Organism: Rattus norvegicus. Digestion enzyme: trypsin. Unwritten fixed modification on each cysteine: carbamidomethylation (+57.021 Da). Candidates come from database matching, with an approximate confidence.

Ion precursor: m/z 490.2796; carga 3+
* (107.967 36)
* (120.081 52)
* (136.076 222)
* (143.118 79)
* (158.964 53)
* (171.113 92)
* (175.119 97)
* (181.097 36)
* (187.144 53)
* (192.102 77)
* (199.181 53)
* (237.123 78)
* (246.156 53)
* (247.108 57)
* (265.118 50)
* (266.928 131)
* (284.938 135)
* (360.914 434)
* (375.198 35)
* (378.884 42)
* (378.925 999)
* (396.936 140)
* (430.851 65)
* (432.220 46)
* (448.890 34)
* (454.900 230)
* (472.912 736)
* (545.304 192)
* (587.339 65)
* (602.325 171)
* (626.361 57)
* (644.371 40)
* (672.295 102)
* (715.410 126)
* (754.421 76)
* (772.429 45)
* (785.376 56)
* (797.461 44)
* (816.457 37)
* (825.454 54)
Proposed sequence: TRPTVAAGAVGLAQ[+0.9840]R
Confidence: 85%
Mods: deamidation on Q14
Formula: C62H109N21O20
Precursor error: +0.8 ppm
Share of listed intensity explained: 15%
Bond coverage: 7 of 14
Observed mass: 1467.817 Da
Stretches of unproven order: T1-A6, G11-L12, A13-Q14
Annotation:
* (107.967 36) = ?
* (120.081 52) = ?
* (136.076 222) = ?
* (143.118 79) = ?
* (158.964 53) = ?
* (171.113 92) = ?
* (175.119 97) = y1
* (181.097 36) = ?
* (187.144 53) = ?
* (192.102 77) = ?
* (199.181 53) = ?
* (237.123 78) = ?
* (246.156 53) = ?
* (247.108 57) = ?
* (265.118 50) = ?
* (266.928 131) = ?
* (284.938 135) = ?
* (360.914 434) = ?
* (375.198 35) = y3
* (378.884 42) = ?
* (378.925 999) = ?
* (396.936 140) = ?
* (430.851 65) = ?
* (432.220 46) = ?
* (448.890 34) = ?
* (454.900 230) = ?
* (472.912 736) = ?
* (545.304 192) = y5
* (587.339 65) = ?
* (602.325 171) = ?
* (626.361 57) = b6
* (644.371 40) = y6
* (672.295 102) = ?
* (715.410 126) = y7
* (754.421 76) = b8
* (772.429 45) = y8
* (785.376 56) = ?
* (797.461 44) = a9
* (816.457 37) = ?
* (825.454 54) = b9